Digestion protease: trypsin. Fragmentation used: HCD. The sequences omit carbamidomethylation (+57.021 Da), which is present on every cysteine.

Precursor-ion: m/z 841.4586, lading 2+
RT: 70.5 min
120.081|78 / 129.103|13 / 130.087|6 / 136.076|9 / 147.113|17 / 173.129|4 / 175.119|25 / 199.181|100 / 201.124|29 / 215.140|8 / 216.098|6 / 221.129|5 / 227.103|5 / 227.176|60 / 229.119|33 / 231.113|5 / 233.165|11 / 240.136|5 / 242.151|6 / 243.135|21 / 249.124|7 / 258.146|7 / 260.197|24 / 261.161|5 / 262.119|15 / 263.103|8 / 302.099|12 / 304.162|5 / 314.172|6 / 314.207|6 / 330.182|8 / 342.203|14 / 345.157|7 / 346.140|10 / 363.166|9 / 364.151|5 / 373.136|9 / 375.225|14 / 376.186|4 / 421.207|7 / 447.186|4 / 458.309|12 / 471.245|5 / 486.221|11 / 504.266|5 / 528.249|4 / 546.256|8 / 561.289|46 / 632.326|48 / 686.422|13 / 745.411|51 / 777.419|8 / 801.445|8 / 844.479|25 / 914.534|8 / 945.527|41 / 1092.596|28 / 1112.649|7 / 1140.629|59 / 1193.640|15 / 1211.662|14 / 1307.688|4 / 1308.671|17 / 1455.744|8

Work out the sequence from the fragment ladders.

The uncharged mass of the precursor at m/z 841.4586 (2+) is 1680.903 Da.

y series read C-terminus first; origin at water plus a proton (19.018):
y1 147.113: +128.095 = K
y2 260.197: +113.084 = L/I
y3 375.225: +115.028 = D
y4 504.266: +129.041 = E
y5 561.289: +57.023 = G
y6 632.326: +71.037 = A
y7 745.411: +113.085 = L/I
y8 844.479: +99.068 = V
y9 945.527: +101.048 = T
y10 1092.596: +147.069 = F
y11 1193.640: +101.044 = T
y12 1308.671: +115.031 = a gap consistent with D
y13 1455.744: +147.073 = F
From the last y ion to the intact peptide (MH+): 226.17 = a gap consistent with L/I + L/I

We read the b series from the N-terminus, starting from a proton (1.007):
b2 227.176: +226.169 = a gap consistent with L/I + L/I
b? 1307.688: +1080.512 = unidentified residues
From the final b ion to the whole peptide (MH+ minus water): 356.21 = unidentified residues

Together the steps give <gap 226.169>F<gap 115.031>TFTVLAGEDLK, with each open stretch written as its mass. Any L could be I.

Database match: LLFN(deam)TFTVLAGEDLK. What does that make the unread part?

226.169 Da is LL, whose residues add up to 226.168.
115.031 Da is N(deam), whose residues add up to 115.027.
The peptide's calculated mass is 1680.897 Da.

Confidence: confident
Identified fragments: 199.181 is a2, 120.081 is F immonium, 227.176 is b2, 745.411 is y7, 632.326 is y6, 561.289 is y5, 945.527 is y9, 229.119 is int(DL), 201.124 is int(TV), 1092.596 is y10, 844.479 is y8, 260.197 is y2, 147.113 is y1, 1308.671 is y12, 1193.640 is y11, 375.225 is y3, 129.103 is y1-H2O, 302.099 is int(GED), 233.165 is int(LF-CO), 346.140 is int(FN(deam)T-H2O), 373.136 is int(AGED), 263.103 is int(FN(deam)), 1455.744 is y13, 249.124 is int(TF), 242.151 is int(LAG), 314.207 is int(TVL), 130.087 is y1-NH3, 504.266 is y4, 364.151 is int(FN(deam)T), 231.113 is int(TF-H2O), 221.129 is int(TF-CO), 261.161 is int(LF), 376.186 is int(LFN(deam)), 173.129 is int(TV-CO), 1307.688 is b12